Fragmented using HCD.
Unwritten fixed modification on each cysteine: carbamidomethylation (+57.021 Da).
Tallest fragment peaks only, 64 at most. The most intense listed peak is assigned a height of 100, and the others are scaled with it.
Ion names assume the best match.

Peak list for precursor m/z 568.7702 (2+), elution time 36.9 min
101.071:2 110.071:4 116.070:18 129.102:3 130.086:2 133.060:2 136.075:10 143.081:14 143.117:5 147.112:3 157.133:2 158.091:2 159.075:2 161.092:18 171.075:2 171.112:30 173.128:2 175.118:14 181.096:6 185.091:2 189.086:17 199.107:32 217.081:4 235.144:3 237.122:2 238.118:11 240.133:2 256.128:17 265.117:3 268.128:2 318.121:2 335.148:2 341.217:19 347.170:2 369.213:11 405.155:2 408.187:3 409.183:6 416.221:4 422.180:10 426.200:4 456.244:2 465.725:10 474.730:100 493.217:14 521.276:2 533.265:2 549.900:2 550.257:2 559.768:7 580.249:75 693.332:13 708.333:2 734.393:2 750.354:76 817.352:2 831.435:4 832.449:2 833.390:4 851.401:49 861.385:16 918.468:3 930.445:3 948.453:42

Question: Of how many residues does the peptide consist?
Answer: Number of residues: 11.

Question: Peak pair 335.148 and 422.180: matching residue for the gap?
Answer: The gap is 87.032, which matches serine (S), residue mass 87.032.

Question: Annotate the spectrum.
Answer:
y_1: 175.118
y_2: 335.148
y_3: 422.180
y_4: 493.217
y_5: 580.249
y_6: 693.332
y_6^2: 347.170
y_7: 750.354
y_8: 851.401
y_8^2: 426.200
y_9: 948.453
y_9^2: 474.730
b_2: 189.086
y_1-NH3: 158.091
y_2-NH3: 318.121
y_3-NH3: 405.155
y_8-H2O: 833.390
y_9-H2O: 930.445
y_9-H2O^2: 465.725
b_2-H2O: 171.075
b_3-H2O: 268.128
a_2: 161.092
p-H2O^2: 559.768
internal GI-CO: 143.117
internal TG: 159.075
internal GI: 171.112
internal TP-H2O: 181.096
internal TP: 199.107
internal PTG-H2O: 238.118
internal PTG: 256.128
internal PTGI: 369.213
internal PTGIS: 456.244

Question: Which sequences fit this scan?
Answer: STPTGISASCR - 99%

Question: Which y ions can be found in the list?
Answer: y1, y2, y3, y4, y5, y6, y7, y8 and y9.

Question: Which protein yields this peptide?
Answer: Lamina-associated polypeptide 2, isoforms beta/gamma (TMPO, P42167), residues 354 to 364.

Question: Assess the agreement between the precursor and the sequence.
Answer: That is an error of -2.9 ppm, since the calculated m/z is 568.7719.